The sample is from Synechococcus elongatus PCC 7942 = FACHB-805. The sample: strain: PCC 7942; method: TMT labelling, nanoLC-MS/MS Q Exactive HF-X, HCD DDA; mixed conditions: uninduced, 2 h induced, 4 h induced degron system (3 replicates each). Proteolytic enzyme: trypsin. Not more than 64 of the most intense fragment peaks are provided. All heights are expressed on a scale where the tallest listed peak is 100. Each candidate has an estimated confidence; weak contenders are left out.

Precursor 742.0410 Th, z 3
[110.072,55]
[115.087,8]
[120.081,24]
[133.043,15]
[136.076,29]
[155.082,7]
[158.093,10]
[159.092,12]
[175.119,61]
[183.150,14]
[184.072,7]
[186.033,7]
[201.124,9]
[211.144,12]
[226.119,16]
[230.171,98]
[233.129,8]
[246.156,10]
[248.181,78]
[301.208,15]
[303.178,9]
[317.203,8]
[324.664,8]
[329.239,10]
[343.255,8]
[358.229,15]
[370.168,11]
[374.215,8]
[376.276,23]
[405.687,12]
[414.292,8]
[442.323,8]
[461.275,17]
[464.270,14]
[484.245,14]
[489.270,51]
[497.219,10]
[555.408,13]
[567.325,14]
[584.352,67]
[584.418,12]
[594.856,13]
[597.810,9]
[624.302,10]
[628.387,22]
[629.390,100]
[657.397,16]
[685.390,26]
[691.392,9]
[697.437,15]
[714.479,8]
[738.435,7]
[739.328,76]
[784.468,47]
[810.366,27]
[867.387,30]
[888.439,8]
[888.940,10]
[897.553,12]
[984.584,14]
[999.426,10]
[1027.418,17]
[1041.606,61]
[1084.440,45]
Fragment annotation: 230.171: tag ion | 739.328: b4+ | 584.352: y5+ | 175.119: y1+ | 1041.606: y10+ | 784.468: y7+ | 1084.440: b8+ | 867.387: b6+ | 810.366: b5+ | 120.081: F immonium | 1027.418: b7+ | 133.043: C(cam) immonium | 697.437: y6+ | 464.270: b2+ | 567.325: y5-NH3+ | 984.584: y9+ | 897.553: y8+ | 158.093: y1-NH3+ | 999.426: a7+ | 624.302: b3+ | 303.178: y2+ | 374.215: y3+ | 317.203: b1+
Hits:
1) [+229.1629]-SFC[+57.0215]DAGC[+57.0215]GVGSLSLPLAQR - near certain
Modified residues: a TMT 6/10/11-plex tag on the N-terminus, carbamidomethylation on C3 and carbamidomethylation on C7; Molecular formula: C91[13C]4H155N26[15N]O30S2; Bonds covered: 17 of 18